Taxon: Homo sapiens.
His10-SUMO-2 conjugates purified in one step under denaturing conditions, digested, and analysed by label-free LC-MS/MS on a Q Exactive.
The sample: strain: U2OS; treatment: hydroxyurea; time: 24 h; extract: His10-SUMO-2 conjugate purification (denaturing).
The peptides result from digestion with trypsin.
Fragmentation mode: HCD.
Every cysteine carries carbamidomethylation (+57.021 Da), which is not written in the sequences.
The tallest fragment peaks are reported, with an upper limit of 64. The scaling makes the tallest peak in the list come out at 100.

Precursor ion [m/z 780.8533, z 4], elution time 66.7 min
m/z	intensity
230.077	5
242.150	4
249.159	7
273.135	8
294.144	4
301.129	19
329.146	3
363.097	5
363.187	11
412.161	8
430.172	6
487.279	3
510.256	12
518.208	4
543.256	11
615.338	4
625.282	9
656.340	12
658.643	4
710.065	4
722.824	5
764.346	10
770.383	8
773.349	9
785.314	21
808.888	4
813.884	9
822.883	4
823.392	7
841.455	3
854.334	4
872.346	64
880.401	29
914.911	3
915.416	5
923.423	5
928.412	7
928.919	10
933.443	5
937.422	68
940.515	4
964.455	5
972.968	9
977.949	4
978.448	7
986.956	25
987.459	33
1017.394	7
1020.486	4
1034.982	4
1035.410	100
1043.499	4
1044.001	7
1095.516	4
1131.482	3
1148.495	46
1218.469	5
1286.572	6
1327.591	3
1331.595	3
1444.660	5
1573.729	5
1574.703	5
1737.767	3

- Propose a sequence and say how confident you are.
  HYELLNYSEHGTTVDNVLYSCDFSEK (confidence 99%)

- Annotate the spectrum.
  363.187,y3
510.256,y4
625.282,y5
785.314,y6
872.346,y7
1035.410,y8
518.208,y8^2+
1148.495,y9
301.129,b2
430.172,b3
543.256,b4
656.340,b5
770.383,b6
933.443,b7
1020.486,b8
1286.572,b10
1444.660,b12
722.824,b12^2+
773.349,b13^2+
822.883,b14^2+
880.401,b15^2+
937.422,b16^2+
986.956,b17^2+
1043.499,b18^2+
854.334,y7-H2O
1017.394,y8-H2O
412.161,b3-H2O
764.346,b13-H2O^2+
813.884,b14-H2O^2+
928.412,b16-H2O^2+
977.949,b17-H2O^2+
978.448,b17-NH3^2+
1034.982,b18-NH3^2+
273.135,a2
230.077,int DN
329.146,int VDN
363.097,int SCD
823.392,b14^2+ 13C
928.919,b16-H2O^2+ 13C
987.459,b17^2+ 13C
1044.001,b18^2+ 13C

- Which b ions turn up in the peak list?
  b2, b3, b4, b5, b6, b7, b8, b10, b12, b13, b14, b15, b16, b17 and b18.